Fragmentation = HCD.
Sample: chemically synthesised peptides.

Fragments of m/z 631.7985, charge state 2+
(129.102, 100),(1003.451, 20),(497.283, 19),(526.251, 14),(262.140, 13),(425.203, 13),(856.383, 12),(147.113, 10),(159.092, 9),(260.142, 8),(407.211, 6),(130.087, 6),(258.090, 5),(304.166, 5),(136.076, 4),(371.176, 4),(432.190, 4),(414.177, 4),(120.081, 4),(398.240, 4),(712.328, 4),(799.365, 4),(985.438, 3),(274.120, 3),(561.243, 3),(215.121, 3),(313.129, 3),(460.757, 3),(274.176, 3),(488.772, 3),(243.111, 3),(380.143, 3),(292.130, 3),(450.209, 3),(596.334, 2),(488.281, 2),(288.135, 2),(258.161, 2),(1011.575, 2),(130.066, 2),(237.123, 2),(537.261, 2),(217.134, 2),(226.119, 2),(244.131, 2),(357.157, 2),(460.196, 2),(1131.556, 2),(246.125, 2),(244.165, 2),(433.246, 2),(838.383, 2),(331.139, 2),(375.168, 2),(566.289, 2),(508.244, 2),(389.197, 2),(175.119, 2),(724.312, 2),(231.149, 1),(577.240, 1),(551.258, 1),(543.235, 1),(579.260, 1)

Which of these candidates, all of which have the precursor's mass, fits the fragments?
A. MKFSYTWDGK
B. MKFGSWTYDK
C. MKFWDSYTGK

(B)

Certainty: firm
Assigned peaks:
120.081 → immonium F
129.102 → y_1-H2O
130.087 → y_1-NH3
136.076 → immonium Y
147.113 → y_1
159.092 → immonium W
244.131 → y_2-H2O
260.142 → b_2
262.140 → y_2
274.120 → int. FGS-H2O
292.130 → int. FGS
313.129 → int. GSW-H2O
331.139 → int. GSW
357.157 → int. SWT-H2O
375.168 → int. SWT
380.143 → int. TYD
389.197 → b_3-H2O
407.211 → b_3
425.203 → y_3
432.190 → int. GSWT
508.244 → y_4-H2O
526.251 → y_4
551.258 → b_5
712.328 → y_5
799.365 → y_6
838.383 → b_7
856.383 → y_7
985.438 → y_8-H2O
1003.451 → y_8
1131.556 → y_9